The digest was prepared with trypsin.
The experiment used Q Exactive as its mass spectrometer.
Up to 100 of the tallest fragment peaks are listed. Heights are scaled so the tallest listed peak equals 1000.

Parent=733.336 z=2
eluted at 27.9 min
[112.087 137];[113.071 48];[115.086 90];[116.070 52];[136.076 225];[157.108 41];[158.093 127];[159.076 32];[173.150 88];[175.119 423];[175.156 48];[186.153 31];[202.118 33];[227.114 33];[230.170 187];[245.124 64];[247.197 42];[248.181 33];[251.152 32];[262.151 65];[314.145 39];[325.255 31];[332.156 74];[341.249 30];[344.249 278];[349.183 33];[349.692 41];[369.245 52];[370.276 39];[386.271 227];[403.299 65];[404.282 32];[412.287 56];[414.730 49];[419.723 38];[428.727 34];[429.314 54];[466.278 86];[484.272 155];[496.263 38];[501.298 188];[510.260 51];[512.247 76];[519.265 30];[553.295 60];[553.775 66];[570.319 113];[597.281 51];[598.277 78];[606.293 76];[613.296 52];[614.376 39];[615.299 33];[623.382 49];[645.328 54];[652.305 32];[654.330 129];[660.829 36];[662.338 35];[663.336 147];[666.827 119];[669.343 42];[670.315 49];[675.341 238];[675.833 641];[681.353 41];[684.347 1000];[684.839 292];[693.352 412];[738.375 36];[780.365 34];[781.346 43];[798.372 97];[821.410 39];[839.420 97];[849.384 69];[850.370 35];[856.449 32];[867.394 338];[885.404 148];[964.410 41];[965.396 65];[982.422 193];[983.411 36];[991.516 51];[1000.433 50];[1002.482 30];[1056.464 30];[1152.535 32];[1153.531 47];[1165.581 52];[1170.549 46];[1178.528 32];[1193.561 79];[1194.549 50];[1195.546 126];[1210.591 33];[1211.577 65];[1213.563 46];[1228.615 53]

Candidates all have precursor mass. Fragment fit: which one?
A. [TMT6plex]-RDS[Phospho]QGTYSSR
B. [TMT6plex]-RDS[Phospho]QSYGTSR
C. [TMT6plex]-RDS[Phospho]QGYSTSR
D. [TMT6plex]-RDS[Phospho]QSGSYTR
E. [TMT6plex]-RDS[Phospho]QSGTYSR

Chosen: A ([TMT6plex]-RDS[Phospho]QGTYSSR).

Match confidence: firm
Interpreted peaks: 112.087: imm(R-NH3) | 136.076: imm(Y) | 157.108: y1-H2O | 158.093: y1-NH3 | 159.076: int GT | 175.119: y1 | 230.170: intact tag | 245.124: y2-NH3 | 262.151: y2 | 332.156: y3-NH3 | 349.183: y3 | 386.271: b1 | 428.727: b6-H3PO4²⁺ | 484.272: b2-NH3 | 501.298: b2 | 510.260: b7-H3PO4²⁺ | 512.247: y4 | 553.775: b8-H3PO4²⁺ | 570.319: b3-H3PO4 | 613.296: y5 | 652.305: y6-H2O | 670.315: y6 | 684.347: p-H3PO4²⁺ | 780.365: y7-H2O | 781.346: y7-NH3 | 798.372: y7 | 856.449: b6-H3PO4 | 867.394: y8-H3PO4 | 982.422: y9-H3PO4